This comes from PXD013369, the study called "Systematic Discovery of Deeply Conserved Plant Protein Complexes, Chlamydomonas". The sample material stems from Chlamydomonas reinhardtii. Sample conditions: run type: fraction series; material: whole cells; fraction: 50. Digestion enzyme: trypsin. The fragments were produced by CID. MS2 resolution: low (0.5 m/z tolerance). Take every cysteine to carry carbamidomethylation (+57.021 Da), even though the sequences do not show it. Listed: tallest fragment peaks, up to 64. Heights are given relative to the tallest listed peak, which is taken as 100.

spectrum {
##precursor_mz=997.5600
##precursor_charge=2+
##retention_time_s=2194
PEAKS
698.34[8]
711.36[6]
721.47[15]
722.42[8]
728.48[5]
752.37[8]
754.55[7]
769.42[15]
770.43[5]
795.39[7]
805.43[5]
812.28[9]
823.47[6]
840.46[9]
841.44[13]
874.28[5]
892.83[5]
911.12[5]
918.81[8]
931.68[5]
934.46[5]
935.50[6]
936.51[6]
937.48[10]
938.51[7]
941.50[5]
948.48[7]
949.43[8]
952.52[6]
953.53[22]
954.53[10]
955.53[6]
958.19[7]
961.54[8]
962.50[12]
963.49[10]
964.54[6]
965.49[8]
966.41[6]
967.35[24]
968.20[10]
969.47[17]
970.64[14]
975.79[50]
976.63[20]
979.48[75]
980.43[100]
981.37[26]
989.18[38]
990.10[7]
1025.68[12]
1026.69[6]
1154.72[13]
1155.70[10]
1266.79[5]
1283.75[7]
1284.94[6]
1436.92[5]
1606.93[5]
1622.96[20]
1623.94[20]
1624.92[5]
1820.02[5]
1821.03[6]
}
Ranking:
  TGGRPNKEEALLAVAVVNR (0.99)
Molecular formula: C85H148N28O27; Precursor mass error: -0.7 ppm; Explained intensity: 23%; Cleavages seen: 9 of 18; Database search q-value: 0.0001; Order not fixed by the main ion series: T1-R4, P5-K7, A10-L11, A13-V14, A15-V16, V17-N18
Annotated peaks: 728.48 (y7); 812.28 (y15(2+)); 823.47 (b8-NH3); 840.46 (b8); 841.44 (y8); 941.50 (a9); 952.52 (b9-NH3); 969.47 (b9); 1025.68 (y10); 1026.69 (y10 isotope); 1154.72 (y11); 1155.70 (y11 isotope); 1283.75 (y12); 1284.94 (y12 isotope); 1436.92 (b14); 1606.93 (b16); 1622.96 (y15); 1623.94 (y15 isotope); 1820.02 (b18); 1821.03 (b18 isotope)